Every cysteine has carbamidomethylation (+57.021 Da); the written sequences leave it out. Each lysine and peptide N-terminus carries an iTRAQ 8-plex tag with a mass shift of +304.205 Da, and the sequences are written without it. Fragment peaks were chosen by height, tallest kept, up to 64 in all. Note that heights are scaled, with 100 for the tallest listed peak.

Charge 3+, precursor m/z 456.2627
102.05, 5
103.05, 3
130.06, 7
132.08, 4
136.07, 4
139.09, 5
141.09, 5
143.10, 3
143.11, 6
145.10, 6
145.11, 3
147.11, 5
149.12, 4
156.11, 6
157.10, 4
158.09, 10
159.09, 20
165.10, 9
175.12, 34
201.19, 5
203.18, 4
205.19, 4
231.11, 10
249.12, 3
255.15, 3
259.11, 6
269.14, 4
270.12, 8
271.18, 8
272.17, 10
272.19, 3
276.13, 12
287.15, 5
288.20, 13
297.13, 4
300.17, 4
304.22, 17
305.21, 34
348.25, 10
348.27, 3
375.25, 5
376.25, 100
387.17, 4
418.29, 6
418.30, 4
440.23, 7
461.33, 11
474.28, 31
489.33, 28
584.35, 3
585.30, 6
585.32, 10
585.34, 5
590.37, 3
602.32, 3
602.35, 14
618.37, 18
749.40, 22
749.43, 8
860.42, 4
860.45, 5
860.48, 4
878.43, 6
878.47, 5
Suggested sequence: ALEFQWLR (near certain, 99%)
Formula: C58[13C]7H99N16[15N]O15
Calculated monoisotopic mass: 1365.7712 Da
Error: -3.6 ppm
Intensity explained: 63%
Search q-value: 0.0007
Source protein: Melanoma cell adhesion molecule (MCAM, A0ABI7YS27)
Protein positions: 578-585
Measured neutral mass: 1365.766 Da
Stretches of unproven order: none
Annotated peaks: immonium E (102.05) | y1-NH3 (158.09) | immonium W (159.09) | y1 (175.12) | y2-NH3 (271.18) | int. FQ (276.13) | y2 (288.20) | whole tag (305.21) | a1 (348.25) | b1 (376.25) | a2 (461.33) | y3 (474.28) | b2 (489.33) | y4-NH3 (585.32) | a3 (590.37) | y4 (602.35) | b3 (618.37) | y5 (749.40) | y6-H2O (860.45) | y6 (878.47)

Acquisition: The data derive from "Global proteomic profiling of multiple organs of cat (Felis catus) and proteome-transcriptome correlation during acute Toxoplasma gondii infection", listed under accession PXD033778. The material is from Felis catus. Recorded for this sample: time: 7 days post-infection. Protein digestion was performed with trypsin. The measurements were made on TripleTOF 5600.